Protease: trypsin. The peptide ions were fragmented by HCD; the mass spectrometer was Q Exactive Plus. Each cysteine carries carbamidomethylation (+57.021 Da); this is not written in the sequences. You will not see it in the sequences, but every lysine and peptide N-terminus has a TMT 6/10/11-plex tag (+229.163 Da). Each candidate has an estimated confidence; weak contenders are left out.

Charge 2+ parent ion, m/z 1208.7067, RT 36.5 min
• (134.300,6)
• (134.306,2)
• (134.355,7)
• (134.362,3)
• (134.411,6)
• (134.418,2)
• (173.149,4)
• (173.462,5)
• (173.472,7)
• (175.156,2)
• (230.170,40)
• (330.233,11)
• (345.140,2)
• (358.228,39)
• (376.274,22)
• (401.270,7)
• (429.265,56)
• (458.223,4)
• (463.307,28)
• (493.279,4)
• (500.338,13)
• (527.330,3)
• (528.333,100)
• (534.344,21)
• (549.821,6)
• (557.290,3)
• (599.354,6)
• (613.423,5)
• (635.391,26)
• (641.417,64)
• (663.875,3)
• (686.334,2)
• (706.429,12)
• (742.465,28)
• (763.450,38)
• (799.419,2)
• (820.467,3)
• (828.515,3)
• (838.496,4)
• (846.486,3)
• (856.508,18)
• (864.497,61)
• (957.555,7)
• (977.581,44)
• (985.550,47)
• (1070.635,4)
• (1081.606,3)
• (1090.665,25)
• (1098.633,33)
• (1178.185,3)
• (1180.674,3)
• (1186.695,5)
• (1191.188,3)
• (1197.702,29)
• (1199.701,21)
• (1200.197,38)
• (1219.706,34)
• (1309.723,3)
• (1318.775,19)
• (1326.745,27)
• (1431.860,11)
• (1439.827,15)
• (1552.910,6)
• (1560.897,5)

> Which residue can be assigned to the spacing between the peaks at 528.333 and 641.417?
They sit 113.084 apart, and that matches leucine or isoleucine (L/I) (residue mass 113.084).

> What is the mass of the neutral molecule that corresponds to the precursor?
Neutral mass: 2415.399 Da; formula: (m/z − 1.00728) × 2.

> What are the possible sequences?
QAVITNELVEIITGATASK 99%

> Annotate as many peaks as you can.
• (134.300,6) none
• (134.306,2) none
• (134.355,7) none
• (134.362,3) none
• (134.411,6) none
• (134.418,2) none
• (173.149,4) none
• (173.462,5) none
• (173.472,7) none
• (175.156,2) none
• (230.170,40) tag ion
• (330.233,11) a1
• (345.140,2) internal TNE
• (358.228,39) b1
• (376.274,22) y1
• (401.270,7) a2
• (429.265,56) b2
• (458.223,4) internal ITNE
• (463.307,28) y2
• (493.279,4) none
• (500.338,13) a3
• (527.330,3) none
• (528.333,100) b3
• (534.344,21) y3
• (549.821,6) none
• (557.290,3) none
• (599.354,6) none
• (613.423,5) a4
• (635.391,26) y4
• (641.417,64) b4
• (663.875,3) none
• (686.334,2) none
• (706.429,12) y5
• (742.465,28) b5
• (763.450,38) y6
• (799.419,2) none
• (820.467,3) none
• (828.515,3) a6
• (838.496,4) b6-H2O
• (846.486,3) y7-H2O
• (856.508,18) b6
• (864.497,61) y7
• (957.555,7) a7
• (977.581,44) y8
• (985.550,47) b7
• (1070.635,4) a8
• (1081.606,3) b8-NH3
• (1090.665,25) y9
• (1098.633,33) b8
• (1178.185,3) none
• (1180.674,3) b9-NH3
• (1186.695,5) none
• (1191.188,3) none
• (1197.702,29) b9
• (1199.701,21) prec-H2O^2
• (1200.197,38) prec-NH3^2
• (1219.706,34) y10
• (1309.723,3) b10-NH3
• (1318.775,19) y11
• (1326.745,27) b10
• (1431.860,11) y12
• (1439.827,15) b11
• (1552.910,6) b12
• (1560.897,5) y13

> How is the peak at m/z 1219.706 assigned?
Assignment for m/z 1219.706: y10, i.e. the last 10 residues (EIITGATASK), charge 1+.